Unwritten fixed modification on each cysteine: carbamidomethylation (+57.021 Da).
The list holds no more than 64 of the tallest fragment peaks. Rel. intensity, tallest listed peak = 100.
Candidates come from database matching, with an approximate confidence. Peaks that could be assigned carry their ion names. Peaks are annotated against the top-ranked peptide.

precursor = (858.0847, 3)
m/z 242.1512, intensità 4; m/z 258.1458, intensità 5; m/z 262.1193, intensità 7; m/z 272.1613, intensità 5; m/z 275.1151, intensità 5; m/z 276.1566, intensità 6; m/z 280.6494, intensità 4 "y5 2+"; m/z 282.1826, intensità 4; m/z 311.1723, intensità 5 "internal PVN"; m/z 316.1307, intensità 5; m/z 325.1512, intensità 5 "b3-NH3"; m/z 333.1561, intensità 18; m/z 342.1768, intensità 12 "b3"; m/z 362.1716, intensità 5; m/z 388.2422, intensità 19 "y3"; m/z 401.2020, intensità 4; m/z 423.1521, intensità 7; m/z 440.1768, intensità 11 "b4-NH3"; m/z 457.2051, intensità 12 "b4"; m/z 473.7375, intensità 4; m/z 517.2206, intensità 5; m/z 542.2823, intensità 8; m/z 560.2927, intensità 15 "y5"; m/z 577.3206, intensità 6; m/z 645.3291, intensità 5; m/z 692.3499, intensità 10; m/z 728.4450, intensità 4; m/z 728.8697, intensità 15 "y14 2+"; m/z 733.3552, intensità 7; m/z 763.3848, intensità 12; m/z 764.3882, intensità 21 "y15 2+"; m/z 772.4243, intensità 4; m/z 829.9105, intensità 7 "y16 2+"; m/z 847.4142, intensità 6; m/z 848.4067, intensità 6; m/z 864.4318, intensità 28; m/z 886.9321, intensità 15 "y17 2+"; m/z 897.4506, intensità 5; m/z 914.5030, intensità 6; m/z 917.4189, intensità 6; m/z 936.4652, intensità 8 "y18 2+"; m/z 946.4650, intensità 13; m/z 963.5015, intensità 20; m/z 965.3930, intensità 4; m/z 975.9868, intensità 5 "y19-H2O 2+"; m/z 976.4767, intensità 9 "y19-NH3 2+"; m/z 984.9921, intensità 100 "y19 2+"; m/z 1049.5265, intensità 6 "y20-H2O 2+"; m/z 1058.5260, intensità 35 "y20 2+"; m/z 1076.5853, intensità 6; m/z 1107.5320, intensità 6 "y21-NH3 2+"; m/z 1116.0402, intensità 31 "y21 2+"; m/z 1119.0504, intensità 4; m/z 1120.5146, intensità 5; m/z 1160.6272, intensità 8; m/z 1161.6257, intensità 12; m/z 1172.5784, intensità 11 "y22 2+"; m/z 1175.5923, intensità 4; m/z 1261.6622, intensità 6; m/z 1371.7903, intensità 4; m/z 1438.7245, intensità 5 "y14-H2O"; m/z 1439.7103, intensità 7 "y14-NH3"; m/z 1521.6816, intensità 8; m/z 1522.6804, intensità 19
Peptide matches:
- NNLDFPVNMAPSGGLIAWDGN[Deamidated]GRR, 0.90
Elemental formula: C111H170N34O35S | Matched intensity: 54% | Bonds covered: 11 of 23 | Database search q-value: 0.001 | Source protein: Ferroxidase-like protein (FOX1, Q8LL91) | Residues the ladder does not order: P11-D19, G20-N21, G22-R24

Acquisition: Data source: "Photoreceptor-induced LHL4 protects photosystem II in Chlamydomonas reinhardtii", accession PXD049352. The sample analysed here came from Chlamydomonas reinhardtii. Digestion: trypsin. What were the spectra measured on? Orbitrap Exploris 480.